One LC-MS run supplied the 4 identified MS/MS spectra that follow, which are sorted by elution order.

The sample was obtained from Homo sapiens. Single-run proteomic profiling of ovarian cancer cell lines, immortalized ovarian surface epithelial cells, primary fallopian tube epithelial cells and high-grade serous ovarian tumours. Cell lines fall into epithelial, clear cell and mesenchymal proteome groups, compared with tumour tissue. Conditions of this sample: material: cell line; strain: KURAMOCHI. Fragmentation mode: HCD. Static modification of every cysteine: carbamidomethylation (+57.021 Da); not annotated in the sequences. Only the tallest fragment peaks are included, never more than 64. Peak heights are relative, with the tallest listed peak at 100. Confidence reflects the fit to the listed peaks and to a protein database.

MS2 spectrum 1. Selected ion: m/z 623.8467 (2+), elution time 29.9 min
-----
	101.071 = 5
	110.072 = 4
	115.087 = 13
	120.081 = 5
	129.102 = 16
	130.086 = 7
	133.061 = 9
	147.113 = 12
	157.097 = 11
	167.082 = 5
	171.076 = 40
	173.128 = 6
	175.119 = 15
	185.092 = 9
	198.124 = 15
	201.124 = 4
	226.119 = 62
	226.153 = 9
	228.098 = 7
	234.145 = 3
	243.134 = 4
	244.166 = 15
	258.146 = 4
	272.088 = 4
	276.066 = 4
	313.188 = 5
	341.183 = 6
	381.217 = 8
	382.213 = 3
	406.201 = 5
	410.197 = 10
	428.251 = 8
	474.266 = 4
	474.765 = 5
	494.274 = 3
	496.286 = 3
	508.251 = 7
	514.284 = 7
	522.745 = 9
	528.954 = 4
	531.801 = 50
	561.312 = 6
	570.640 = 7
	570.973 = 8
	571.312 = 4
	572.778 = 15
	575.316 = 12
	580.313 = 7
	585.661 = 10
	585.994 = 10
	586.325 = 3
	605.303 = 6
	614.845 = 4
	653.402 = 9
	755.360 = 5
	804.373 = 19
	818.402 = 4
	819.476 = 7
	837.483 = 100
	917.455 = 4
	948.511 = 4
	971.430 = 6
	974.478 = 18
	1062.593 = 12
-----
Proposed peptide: PSPQPSPKPSPK
Confidence in the match: very likely, 90%
Lower-ranked matches: none
Modified residues: none
Calculated mass: 1245.6717 Da
Bond coverage: 7 of 11
Order not fixed by the main ion series: P3-Q4, P5-S6, P7-K8, P9-S10
Marked peaks: y8 837.48, int PQ 226.12, y10++ 531.80, y1-H2O 129.10, int PQ-CO 198.12, y2 244.17, y11++ 575.32, y1 147.11, y10 1062.59, a2 157.10, b2 185.09, y6 653.40, y4 428.25, y8-H2O 819.48, y1-NH3 130.09, b2-H2O 167.08, immonium Q 101.07, y3-H2O 313.19, y9-NH3++ 474.77, y9-H2O++ 474.27, y9-NH3 948.51

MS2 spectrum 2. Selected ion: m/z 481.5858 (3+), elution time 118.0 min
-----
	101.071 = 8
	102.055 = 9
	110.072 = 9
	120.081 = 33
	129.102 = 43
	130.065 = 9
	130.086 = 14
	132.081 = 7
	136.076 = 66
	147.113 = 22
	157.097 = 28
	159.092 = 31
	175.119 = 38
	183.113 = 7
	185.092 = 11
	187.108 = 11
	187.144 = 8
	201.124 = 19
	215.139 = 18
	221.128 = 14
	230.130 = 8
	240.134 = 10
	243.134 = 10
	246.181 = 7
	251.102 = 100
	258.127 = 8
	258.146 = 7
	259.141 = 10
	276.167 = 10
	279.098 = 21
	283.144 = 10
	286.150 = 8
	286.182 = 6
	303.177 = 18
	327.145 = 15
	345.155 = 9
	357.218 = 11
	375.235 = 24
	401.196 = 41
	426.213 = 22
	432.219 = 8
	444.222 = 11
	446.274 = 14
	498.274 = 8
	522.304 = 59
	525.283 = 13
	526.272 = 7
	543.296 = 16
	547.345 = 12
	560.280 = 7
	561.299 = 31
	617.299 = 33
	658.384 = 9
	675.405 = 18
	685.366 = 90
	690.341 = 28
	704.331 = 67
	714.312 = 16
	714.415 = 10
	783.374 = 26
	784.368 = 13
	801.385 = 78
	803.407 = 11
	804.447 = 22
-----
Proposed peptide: WASVVVPSGQEQR
Confidence in the match: near certain, 99%
Lower-ranked matches: none
Modified residues: none
Calculated mass: 1441.7314 Da
Bond coverage: 11 of 12
Order not fixed by the main ion series: W1-A2
Marked peaks: y7 801.39, y6 704.33, y7++ 401.20, y1 175.12, y5 617.30, immonium W 159.09, y7-H2O 783.37, b4-H2O 426.21, y2 303.18, b5 543.30, b3-H2O 327.15, b5-H2O 525.28, b4 444.22, int ASV-H2O 240.13, immonium E 102.06, b3 345.16, immonium Q 101.07, y2-NH3 286.15, y3 432.22, b2 258.13, a2 230.13, y4 560.28, int ASV 258.15

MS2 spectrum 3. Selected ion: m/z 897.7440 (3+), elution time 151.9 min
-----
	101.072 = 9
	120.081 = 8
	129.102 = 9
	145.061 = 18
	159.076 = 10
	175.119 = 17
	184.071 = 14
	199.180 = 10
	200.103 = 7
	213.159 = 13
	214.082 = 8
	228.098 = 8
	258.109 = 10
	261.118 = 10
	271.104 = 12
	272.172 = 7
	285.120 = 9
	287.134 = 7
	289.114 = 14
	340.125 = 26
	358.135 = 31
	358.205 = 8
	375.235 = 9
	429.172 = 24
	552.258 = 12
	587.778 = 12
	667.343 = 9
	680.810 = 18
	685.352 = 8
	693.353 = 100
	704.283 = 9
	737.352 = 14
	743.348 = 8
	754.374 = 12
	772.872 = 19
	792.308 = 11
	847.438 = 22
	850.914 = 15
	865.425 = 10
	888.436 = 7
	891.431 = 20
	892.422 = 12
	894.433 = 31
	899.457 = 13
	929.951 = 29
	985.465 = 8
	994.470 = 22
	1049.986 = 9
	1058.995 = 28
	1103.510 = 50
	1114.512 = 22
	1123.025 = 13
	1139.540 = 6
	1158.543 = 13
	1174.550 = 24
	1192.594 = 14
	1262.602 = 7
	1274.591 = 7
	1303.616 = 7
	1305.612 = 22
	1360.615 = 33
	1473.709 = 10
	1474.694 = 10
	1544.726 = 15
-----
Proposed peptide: (carb)-TGSSAQEEASGVALGEAPDHSYESLR
Confidence in the match: near certain, 99%
Lower-ranked matches: none
Modified residues: carbamylation on the N-terminus
Calculated mass: 2690.2056 Da
Bond coverage: 19 of 25
From protein: Delta(3,5)-Delta(2,4)-dienoyl-CoA isomerase, mitochondrial (ECH1, Q13011)
Position in protein: 34-59
Order not fixed by the main ion series: G2-S3, G11-V12, G15-E16, P18-D19, Y22-E23, S24-L25
Marked peaks: y9 1103.51, y12 1360.62, y17++ 894.43, b4-H2O 358.14, y18++ 929.95, y20++ 1059.00, int DHS 340.13, b5-H2O 429.17, y10 1174.55, y19++ 994.47, y21-NH3++ 1114.51, y7 891.43, y14++ 772.87, y12++ 680.81, b1 145.06, y1 175.12, y16++ 850.91, y14 1544.73, b2-H2O 184.07, b3 289.11, y13++ 737.35, y21++ 1123.03, y22++ 1158.54, y10++ 587.78, y9++ 552.26, b3-H2O 271.10, y6 754.37, y13 1473.71, int SA 159.08, int QE 258.11, a3 261.12, y20-H2O++ 1049.99, y5 667.34, y3 375.24, immonium Q 101.07, b7 704.28, y3-NH3 358.21, y19-H2O++ 985.47, int AQ 200.10, int SAQ 287.13

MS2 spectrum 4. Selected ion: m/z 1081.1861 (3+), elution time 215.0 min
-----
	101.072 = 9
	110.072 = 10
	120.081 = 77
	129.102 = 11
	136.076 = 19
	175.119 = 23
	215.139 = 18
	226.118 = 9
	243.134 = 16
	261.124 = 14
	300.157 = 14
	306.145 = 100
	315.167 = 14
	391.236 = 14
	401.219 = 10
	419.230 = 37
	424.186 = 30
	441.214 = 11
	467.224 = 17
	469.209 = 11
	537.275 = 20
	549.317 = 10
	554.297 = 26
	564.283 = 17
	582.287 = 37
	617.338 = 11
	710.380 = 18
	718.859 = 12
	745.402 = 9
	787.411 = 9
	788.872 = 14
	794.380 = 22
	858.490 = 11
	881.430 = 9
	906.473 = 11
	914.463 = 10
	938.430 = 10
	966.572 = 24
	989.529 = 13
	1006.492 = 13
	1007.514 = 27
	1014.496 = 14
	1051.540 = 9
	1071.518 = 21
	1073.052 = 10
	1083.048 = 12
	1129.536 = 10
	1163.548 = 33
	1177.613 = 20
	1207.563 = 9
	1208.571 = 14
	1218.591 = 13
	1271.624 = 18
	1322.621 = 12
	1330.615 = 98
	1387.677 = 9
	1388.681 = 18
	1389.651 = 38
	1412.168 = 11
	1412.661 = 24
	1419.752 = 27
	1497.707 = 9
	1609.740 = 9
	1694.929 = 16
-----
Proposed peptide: TGFLYPFSAAALQQHGYPEPGAGSPGSGYASR
Confidence in the match: very likely, 90%
Lower-ranked matches: none
Modified residues: none
Calculated mass: 3240.5265 Da
Bond coverage: 12 of 31
From protein: Collagen alpha-1(XXVI) chain (COL26A1, Q96A83)
Position in protein: 21-52
Order not fixed by the main ion series: T1-F3, P6-F7, S8-A9, A10-H15, G16-Y17, P18-E19, P20-A22, P25-S31
Marked peaks: b3 306.15, y27++ 1330.62, immonium F 120.08, y15 1389.65, b4 419.23, b5 582.29, y13 1163.55, a5 554.30, y28++ iso1 1412.66, y1 175.12, y8 794.38, immonium Y 136.08, b5-H2O 564.28, int PGAGSP 467.22, y25++ 1208.57, a4 391.24, int YP 261.12, y9++ 441.21, y28++ 1412.17, y10 938.43, y23++ 1129.54, immonium H 110.07, b4-H2O 401.22, immonium Q 101.07, int PGA 226.12, y17 1609.74